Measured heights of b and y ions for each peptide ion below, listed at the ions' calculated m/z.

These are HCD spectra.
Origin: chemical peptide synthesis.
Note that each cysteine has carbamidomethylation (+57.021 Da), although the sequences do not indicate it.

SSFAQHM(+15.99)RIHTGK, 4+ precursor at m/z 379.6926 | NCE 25
147.113	14	y1
175.071	35	b2
204.134	7	y2
305.182	16	y3
375.198	12	y9³⁺
398.877	37	y10³⁺
429.734	7	y7²⁺
447.900	100	y11³⁺
476.910	20	y12³⁺
498.264	45	y8²⁺
562.293	24	y9²⁺
597.812	72	y10²⁺

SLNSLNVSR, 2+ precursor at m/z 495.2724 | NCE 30
175.119	4	y1
201.123	29	b2
262.151	9	y2
294.677	1	y5²⁺
315.166	7	b3
338.193	1	y6²⁺
361.219	6	y3
395.214	2	y7²⁺
402.198	3	b4
451.756	1	y8²⁺
475.262	31	y4
515.282	1	b5
588.346	21	y5
675.378	40	y6
789.421	100	y7
902.505	1	y8

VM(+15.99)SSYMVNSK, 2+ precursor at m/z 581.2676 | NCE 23
147.113	6	y1
234.145	3	y2
247.111	30	b2
334.143	7	b3
348.188	10	y3
421.175	2	b4
447.256	7	y4
531.733	21	y9²⁺
578.297	7	y5
715.279	2	b6
741.360	10	y6
828.392	14	y7
915.424	100	y8
1062.459	11	y9

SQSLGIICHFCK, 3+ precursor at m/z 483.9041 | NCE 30
147.113	62	y1
216.098	93	b2
296.139	3	y4²⁺
303.130	14	b3
307.143	28	y2
376.154	8	y5²⁺
432.696	38	y6²⁺
454.212	33	y3
473.235	2	b5
489.238	15	y7²⁺
517.749	93	y8²⁺
574.291	38	y9²⁺
591.271	43	y4
617.807	43	y10²⁺
751.301	80	y5
864.385	100	y6
977.470	15	y7
1034.491	71	y8

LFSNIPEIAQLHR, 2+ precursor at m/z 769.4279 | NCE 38
175.119	18	y1
261.160	28	b2
312.178	7	y2
348.192	6	b3
425.262	5	y3
433.746	1	y7²⁺
462.235	9	b4
482.272	5	y8²⁺
553.320	5	y4
575.319	4	b5
624.358	13	y5
639.352	1	y11²⁺
737.442	14	y6
866.484	6	y7
963.537	100	y8
1076.621	4	y9
1190.664	2	y10
1277.696	6	y11
1424.765	1	y12

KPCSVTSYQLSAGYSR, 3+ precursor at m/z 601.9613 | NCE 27
175.119	2	y1
226.155	1	b2
262.151	3	y2
320.656	4	y6²⁺
377.198	3	y7²⁺
380.687	1	b7²⁺
386.186	1	b3
425.214	6	y3
441.227	1	y8²⁺
462.218	4	b8²⁺
473.218	1	b4
482.236	50	y4
522.759	1	y9²⁺
526.247	17	b9²⁺
553.273	43	y5
566.275	1	y10²⁺
572.286	5	b5
582.790	8	b10²⁺
626.306	5	b11²⁺
640.305	100	y6
661.824	1	b12²⁺
673.334	9	b6
690.335	1	b13²⁺
753.389	54	y7
760.366	34	b7
881.448	10	y8
923.429	22	b8
1051.488	29	b9
1164.572	3	b10

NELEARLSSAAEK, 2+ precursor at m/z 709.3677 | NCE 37
147.113	98	y1
244.093	100	b2
276.155	48	y2
347.193	39	y3
357.177	35	b3
357.182	35	b6²⁺
418.230	9	y4
466.762	11	y9²⁺
486.219	10	b4
505.262	14	y5
587.825	21	y11²⁺
592.294	12	y6
652.346	13	y12²⁺
705.378	5	y7
713.358	23	b6
826.442	4	b7
861.479	9	y8
913.474	14	b8
932.516	31	y9
1000.506	30	b9
1061.559	54	y10
1071.543	59	b10
1142.580	75	b11
1174.643	45	y11
1271.623	67	b12